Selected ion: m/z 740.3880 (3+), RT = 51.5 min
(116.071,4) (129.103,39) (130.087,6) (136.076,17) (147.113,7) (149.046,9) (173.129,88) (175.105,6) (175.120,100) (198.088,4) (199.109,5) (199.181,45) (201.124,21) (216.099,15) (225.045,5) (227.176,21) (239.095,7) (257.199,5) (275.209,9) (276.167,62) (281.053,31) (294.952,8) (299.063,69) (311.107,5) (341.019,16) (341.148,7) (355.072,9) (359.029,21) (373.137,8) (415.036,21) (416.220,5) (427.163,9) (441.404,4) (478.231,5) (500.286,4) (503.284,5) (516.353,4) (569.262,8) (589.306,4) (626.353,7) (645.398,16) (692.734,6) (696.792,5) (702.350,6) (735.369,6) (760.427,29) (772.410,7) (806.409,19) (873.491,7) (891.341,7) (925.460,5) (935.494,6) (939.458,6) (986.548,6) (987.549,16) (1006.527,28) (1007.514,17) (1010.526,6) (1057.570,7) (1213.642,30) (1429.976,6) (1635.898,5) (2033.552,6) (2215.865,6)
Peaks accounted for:
mz,ion
173.13,a_2+
129.10,y_1-H2O+
1213.64,y_10+
760.43,y_6+
1006.53,b_9+
201.12,b_2+
136.08,Imm-Y
645.40,y_5+
987.55,y_8+
275.21,y_2+
569.26,int(PENLD)
373.14,int(DEQ)
873.49,y_7+
341.15,int(PEN)
1057.57,y_18-H2O++
772.41,b_7+
147.11,y_1+
935.49,b_8+
130.09,y_1-NH3+
257.20,y_2-H2O+
416.22,b_4+
478.23,int(DKYA)
516.35,y_4+
Plausible peptides:
- SLSQLDKYAPENLDEQIKK | 0.90
Modified residues: none
Elemental formula: C97H159N25O34
Calculated monoisotopic mass: 2218.1481 Da
Precursor error: -2.7 ppm
Explained intensity: 38%
Backbone bonds with an ion: 12 of 18
Protein: Complex I assembly factor ACAD9, mitochondrial (ACAD9, Q9H845)
Residues: 582-600
Protein's organism: Homo sapiens
Neutral mass: 2218.142 Da

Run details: The sample was sourced from Homo sapiens. Ions fragmented via HCD.